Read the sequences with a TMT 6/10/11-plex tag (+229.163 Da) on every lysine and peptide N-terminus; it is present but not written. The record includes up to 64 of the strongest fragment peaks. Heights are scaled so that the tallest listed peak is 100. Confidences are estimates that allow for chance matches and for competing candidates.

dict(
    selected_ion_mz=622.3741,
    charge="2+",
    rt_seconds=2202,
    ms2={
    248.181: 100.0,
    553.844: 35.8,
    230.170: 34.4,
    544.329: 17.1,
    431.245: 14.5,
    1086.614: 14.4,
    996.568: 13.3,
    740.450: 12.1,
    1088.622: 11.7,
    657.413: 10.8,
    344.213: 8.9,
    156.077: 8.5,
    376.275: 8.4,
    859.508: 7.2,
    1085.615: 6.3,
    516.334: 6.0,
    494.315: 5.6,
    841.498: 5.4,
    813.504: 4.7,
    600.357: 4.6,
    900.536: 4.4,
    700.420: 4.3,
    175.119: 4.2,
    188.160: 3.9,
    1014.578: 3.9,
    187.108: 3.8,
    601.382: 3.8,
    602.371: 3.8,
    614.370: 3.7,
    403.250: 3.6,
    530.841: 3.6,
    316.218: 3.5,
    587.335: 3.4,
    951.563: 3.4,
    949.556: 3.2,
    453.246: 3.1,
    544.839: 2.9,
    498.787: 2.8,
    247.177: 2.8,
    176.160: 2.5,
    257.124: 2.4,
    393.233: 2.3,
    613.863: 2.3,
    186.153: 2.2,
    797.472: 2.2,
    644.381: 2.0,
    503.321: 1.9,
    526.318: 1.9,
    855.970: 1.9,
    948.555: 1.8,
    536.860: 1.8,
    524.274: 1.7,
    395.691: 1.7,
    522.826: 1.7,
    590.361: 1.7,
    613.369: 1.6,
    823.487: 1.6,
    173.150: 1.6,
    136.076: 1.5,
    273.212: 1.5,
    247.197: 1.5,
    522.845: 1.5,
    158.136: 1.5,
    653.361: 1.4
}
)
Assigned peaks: 175.119 [y1] | 230.170 [whole tag] | 316.218 [a1] | 344.213 [b1] | 403.250 [a2] | 431.245 [b2] | 526.318 [b7-H2O^2] | 544.329 [y4] | 587.335 [b3] | 613.369 [precursor-H2O^2] | 613.863 [precursor-NH3^2] | 657.413 [y5] | 700.420 [b4] | 813.504 [b5] | 900.536 [y7]
Peptide call: NSRILQQR
Assignment confidence: 95%
Molecular formula: C49[13C]4H95N18[15N]O15; Explained intensity: 27%; Cleavages seen: 6 of 7; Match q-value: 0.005; Order taken from the database: none

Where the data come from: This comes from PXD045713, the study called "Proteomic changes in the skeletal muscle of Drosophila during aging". Sampled organism(s): Drosophila melanogaster. The sample: run type: fraction series; strain: w1118; material: thorax (skeletal muscle), male; mixed conditions: age 1 week and 8 weeks; fraction: 7. Protease: trypsin. Mass spectrometer Orbitrap Fusion, fragmentation HCD.